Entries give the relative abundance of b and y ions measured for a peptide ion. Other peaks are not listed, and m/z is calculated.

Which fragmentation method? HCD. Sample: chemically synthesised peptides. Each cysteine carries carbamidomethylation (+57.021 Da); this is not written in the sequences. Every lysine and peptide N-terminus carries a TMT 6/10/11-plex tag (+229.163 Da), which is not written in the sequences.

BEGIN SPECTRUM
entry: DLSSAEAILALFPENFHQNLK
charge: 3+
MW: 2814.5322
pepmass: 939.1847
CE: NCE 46
ProductMz | Relative intensity [%] | Ion
345.197 | 23 | b1
376.276 | 22 | y1
434.764 | 2 | y5++
458.281 | 12 | b2
489.360 | 9 | y2
545.313 | 16 | b3
603.403 | 15 | y3
632.345 | 28 | b4
703.382 | 38 | b5
731.461 | 13 | y4
832.425 | 84 | b6
868.520 | 6 | y5
903.462 | 100 | b7
1016.546 | 28 | b8
1129.632 | 7 | y7
1200.667 | 3 | b10
1355.727 | 2 | y9
END SPECTRUM

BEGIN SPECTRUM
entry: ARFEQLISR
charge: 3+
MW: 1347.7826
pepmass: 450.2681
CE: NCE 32
ProductMz | Relative intensity [%] | Ion
175.119 | 100 | y1
229.158 | 19 | b2++
262.151 | 33 | y2
301.207 | 5 | b1
367.213 | 32 | b4++
375.235 | 60 | y3
431.243 | 55 | b5++
487.785 | 74 | b6++
488.319 | 59 | y4
524.799 | 5 | y8++
544.327 | 57 | b7++
587.843 | 48 | b8++
616.378 | 53 | y5
733.419 | 6 | b4
745.420 | 13 | y6
861.478 | 7 | b5
892.489 | 17 | y7
974.562 | 16 | b6
END SPECTRUM

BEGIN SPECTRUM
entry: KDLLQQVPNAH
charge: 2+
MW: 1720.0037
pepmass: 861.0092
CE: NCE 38
ProductMz | Relative intensity [%] | Ion
156.077 | 100 | y1
227.114 | 43 | y2
341.157 | 14 | y3
438.210 | 76 | y4
528.845 | 62 | b5++
537.278 | 4 | y5
587.428 | 17 | b1
592.874 | 97 | b6++
642.408 | 25 | b7++
702.455 | 50 | b2
747.956 | 5 | b9++
783.474 | 2 | b10++
815.539 | 23 | b3
928.623 | 25 | b4
1056.682 | 40 | b5
1184.740 | 48 | b6
1283.809 | 15 | b7
1494.904 | 2 | b9
END SPECTRUM